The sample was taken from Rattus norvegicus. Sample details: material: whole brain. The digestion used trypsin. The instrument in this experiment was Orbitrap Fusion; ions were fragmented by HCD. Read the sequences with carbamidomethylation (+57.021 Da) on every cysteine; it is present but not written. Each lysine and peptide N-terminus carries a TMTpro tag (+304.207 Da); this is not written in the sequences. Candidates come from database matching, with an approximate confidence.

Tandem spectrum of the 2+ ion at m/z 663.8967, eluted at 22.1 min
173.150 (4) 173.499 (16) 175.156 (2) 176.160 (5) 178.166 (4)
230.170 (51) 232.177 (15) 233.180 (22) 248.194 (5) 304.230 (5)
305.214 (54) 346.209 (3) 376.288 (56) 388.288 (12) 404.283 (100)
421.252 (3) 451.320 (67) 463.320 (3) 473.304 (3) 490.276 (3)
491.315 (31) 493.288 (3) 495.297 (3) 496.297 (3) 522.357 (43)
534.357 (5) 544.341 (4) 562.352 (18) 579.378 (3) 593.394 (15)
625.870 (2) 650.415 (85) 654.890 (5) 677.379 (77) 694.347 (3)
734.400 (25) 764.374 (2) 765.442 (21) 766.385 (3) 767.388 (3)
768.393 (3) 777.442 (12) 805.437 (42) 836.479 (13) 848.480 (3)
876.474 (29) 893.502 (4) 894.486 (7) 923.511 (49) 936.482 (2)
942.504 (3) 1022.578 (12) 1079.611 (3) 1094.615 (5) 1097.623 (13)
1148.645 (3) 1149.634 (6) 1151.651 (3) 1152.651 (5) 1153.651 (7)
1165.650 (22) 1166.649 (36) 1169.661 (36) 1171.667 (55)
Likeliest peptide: VSADGAAK, near certain, 99%
Intensity explained: 65%
Bond coverage: 7 of 7
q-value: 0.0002
Protein's organism: Rattus norvegicus
Residues whose order the peaks leave open: none
Fragment matches:
173.150 (4)(none) 173.499 (16)(none) 175.156 (2)(none) 176.160 (5)(none) 178.166 (4)(none)
230.170 (51)(none) 232.177 (15)(none) 233.180 (22)(none) 248.194 (5)(none) 304.230 (5)(none)
305.214 (54)(intact tag) 346.209 (3)(none) 376.288 (56)(a1) 388.288 (12)(none) 404.283 (100)(b1)
421.252 (3)(none) 451.320 (67)(y1) 463.320 (3)(a2) 473.304 (3)(b2-H2O) 490.276 (3)(none)
491.315 (31)(b2) 493.288 (3)(none) 495.297 (3)(none) 496.297 (3)(none) 522.357 (43)(y2)
534.357 (5)(a3) 544.341 (4)(b3-H2O) 562.352 (18)(b3) 579.378 (3)(none) 593.394 (15)(y3)
625.870 (2)(none) 650.415 (85)(y4) 654.890 (5)(p-H2O++) 677.379 (77)(b4) 694.347 (3)(none)
734.400 (25)(b5) 764.374 (2)(none) 765.442 (21)(y5) 766.385 (3)(none) 767.388 (3)(none)
768.393 (3)(none) 777.442 (12)(a6) 805.437 (42)(b6) 836.479 (13)(y6) 848.480 (3)(a7)
876.474 (29)(b7) 893.502 (4)(none) 894.486 (7)(none) 923.511 (49)(y7) 936.482 (2)(none)
942.504 (3)(none) 1022.578 (12)(none) 1079.611 (3)(none) 1094.615 (5)(none) 1097.623 (13)(none)
1148.645 (3)(none) 1149.634 (6)(none) 1151.651 (3)(none) 1152.651 (5)(none) 1153.651 (7)(none)
1165.650 (22)(none) 1166.649 (36)(none) 1169.661 (36)(none) 1171.667 (55)(none)